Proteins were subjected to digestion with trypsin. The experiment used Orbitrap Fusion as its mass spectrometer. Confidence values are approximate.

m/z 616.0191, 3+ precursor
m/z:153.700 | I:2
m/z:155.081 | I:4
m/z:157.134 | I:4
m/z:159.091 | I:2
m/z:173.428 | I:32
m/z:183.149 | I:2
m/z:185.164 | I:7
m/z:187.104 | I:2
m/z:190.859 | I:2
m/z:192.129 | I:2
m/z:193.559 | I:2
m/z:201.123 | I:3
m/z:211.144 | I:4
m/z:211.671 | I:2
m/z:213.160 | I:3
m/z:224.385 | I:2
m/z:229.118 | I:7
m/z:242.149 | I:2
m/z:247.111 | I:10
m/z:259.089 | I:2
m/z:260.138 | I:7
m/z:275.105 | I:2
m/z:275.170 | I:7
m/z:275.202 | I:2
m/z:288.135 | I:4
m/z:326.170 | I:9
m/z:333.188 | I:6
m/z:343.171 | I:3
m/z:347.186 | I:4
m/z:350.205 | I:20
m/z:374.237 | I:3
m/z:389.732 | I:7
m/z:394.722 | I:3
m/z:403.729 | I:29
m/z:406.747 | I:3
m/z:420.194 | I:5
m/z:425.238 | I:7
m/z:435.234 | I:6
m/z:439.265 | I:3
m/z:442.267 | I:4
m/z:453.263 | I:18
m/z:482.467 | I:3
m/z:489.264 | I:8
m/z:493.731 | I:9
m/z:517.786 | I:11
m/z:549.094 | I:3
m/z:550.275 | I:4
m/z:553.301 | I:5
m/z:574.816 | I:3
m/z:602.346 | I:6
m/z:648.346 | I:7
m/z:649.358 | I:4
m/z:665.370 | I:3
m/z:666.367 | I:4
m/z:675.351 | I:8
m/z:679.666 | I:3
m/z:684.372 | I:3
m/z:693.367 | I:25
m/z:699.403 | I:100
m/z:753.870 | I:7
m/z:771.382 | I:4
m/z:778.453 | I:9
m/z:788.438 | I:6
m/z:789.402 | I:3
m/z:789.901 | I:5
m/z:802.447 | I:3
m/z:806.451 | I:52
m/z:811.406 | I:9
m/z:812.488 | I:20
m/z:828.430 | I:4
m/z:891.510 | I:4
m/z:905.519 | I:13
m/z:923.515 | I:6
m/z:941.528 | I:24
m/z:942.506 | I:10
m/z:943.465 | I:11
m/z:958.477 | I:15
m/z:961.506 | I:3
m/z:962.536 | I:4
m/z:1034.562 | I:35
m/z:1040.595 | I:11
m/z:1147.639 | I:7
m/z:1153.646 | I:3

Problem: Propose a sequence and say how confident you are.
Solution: EGRPGPVLVELPLDVQK - confident

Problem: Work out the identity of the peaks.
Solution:
  699.403 y6+
  806.451 b8+
  1034.562 b10+
  403.729 b8++
  693.367 b7+
  941.528 y8+
  812.488 y7+
  350.205 y6++
  453.263 b9++
  905.519 b9+
  517.786 b10++
  1040.595 y9+
  326.170 int(PLD)
  778.453 a8+
  675.351 b7-H2O+
  489.264 y4+
  275.170 y2+
  425.238 int(PLDV)
  185.164 int(VL-CO)
  1147.639 b11+
  229.118 int(VE)
  602.346 y5+
  923.515 y8-H2O+
  788.438 b8-H2O+
  553.301 int(PLDVQ)
  347.186 b7++
  155.081 int(PG)
  211.144 int(LP)
  213.160 int(VL)
  665.370 a7+
  343.171 b3+
  406.747 y7++
  394.722 b8-H2O++
  374.237 y3+
  201.123 int(VE-CO)
  183.149 int(LP-CO)

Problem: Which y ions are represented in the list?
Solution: y2, y3, y4, y5, y6, y7, y8 and y9.

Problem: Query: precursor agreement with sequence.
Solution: Error -0.3 ppm vs. calculated m/z 616.0193.

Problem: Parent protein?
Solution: Glyoxylate carboligase (ABID13_002831, A0AA41K554, Enterocloster citroniae), residues 149 to 165 (not unique: other genes encoding it, 1).